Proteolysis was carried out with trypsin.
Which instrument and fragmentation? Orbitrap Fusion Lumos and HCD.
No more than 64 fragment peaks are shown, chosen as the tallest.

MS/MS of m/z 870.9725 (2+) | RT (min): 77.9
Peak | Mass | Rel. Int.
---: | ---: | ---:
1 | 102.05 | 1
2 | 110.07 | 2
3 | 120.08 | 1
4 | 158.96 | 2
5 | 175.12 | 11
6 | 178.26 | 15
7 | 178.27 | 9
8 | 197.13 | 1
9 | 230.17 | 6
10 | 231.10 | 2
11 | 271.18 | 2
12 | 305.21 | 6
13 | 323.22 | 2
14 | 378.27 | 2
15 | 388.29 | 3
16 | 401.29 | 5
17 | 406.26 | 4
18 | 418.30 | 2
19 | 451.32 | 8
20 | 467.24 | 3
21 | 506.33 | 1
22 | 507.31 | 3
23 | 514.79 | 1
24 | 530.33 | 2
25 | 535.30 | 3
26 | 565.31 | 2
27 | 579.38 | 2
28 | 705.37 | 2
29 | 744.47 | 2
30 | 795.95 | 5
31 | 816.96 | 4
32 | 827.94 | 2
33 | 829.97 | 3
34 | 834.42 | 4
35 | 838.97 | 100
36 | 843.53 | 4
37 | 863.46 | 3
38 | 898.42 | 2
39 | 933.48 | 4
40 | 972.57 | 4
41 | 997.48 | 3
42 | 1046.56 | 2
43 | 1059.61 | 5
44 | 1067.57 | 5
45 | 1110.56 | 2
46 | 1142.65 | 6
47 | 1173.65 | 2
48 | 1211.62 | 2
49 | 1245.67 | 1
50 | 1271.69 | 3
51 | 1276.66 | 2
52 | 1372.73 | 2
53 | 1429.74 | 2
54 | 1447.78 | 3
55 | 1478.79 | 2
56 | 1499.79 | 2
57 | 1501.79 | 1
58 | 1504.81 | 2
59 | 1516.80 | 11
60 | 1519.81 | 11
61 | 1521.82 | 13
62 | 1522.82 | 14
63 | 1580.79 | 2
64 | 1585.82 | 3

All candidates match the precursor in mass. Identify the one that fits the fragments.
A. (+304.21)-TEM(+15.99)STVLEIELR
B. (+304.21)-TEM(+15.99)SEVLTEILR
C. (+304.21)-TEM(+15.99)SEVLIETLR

Option B: (+304.21)-TEM(+15.99)SEVLTEILR.

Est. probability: 99%
Marked peaks: 175.12 y1, 401.29 y3, 530.33 y4, 744.47 y6, 843.53 y7, 972.57 y8, 1059.61 y9, 406.26 b1, 535.30 b2, 898.42 b5, 997.48 b6, 1110.56 b7, 1211.62 b8, 271.18 y2-NH3, 1271.69 y11-CH4SO, 705.37 b4-CH4SO, 834.42 b5-CH4SO, 933.48 b6-CH4SO, 1276.66 b9-CH4SO, 378.27 a1, 507.31 a2, 838.97 precursor-CH4SO 2+, 102.05 imm. E, 305.21 intact tag